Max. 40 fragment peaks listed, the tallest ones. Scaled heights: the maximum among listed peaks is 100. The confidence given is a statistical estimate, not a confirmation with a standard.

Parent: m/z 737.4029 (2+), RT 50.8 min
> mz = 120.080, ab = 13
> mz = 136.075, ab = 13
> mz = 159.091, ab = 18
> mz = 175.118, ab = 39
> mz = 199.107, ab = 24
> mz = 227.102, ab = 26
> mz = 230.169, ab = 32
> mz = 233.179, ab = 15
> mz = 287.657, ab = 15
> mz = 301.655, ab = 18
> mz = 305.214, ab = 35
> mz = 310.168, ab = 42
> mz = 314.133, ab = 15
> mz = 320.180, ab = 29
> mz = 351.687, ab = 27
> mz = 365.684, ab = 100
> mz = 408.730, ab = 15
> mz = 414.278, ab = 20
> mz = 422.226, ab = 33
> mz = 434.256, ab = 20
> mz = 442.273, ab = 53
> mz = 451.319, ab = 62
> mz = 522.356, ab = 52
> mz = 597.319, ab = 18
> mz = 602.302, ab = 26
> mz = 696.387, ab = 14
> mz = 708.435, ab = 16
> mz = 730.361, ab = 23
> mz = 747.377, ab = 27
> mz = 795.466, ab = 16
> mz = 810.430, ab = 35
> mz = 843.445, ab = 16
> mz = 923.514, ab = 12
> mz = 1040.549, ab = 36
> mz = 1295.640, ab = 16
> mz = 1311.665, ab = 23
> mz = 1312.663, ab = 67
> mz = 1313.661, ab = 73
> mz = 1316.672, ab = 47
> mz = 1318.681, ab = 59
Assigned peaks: {"immonium F": 120.080, "immonium Y": 136.075, "y1": 175.118, "intact tag": 305.214, "b1": 434.256, "b2": 597.319, "b3": 696.387, "b4": 810.430, "b5": 923.514, "y8": 1040.549}
First choice: [TMTpro]-EYVNIQTFR
Posterior probability: 99%
Calculated monoisotopic mass: 1472.7948 Da | Cleavages seen: 6 of 8 | Source protein: Inositol polyphosphate 5-phosphatase OCRL (OCRL, Q01968) | Protein positions: 233-241 | Protein's organism: Homo sapiens | Neutral mass: 1472.791 Da | Order not shown by the fragments: Q6-F8
Apparently also in the isolation window: [TMTpro]-HC[Carbamidomethyl]QLLETPESWAK[TMTpro]/3 at m/z 736.39, with y1 451.319, y2 522.356, b2 602.302, y3 708.435, b3 730.361, y4 795.466, b4 843.445

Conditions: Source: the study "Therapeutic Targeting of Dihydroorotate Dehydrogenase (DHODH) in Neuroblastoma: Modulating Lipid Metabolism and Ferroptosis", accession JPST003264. Organism(s): Homo sapiens. The study tests whether the multi-kinase inhibitor Regorafenib acts through DHODH inhibition in neuroblastoma. Proteomes of SK-N-BE(2)C cells treated with Regorafenib or DMSO were compared with DHODH shRNA knockdown and LacZ control cells, three biological replicates each. All samples were multiplexed in one TMTpro 18-plex set and fractionated. Protein cleavage by trypsin. Instrument = Orbitrap Fusion Lumos; fragmentation = HCD.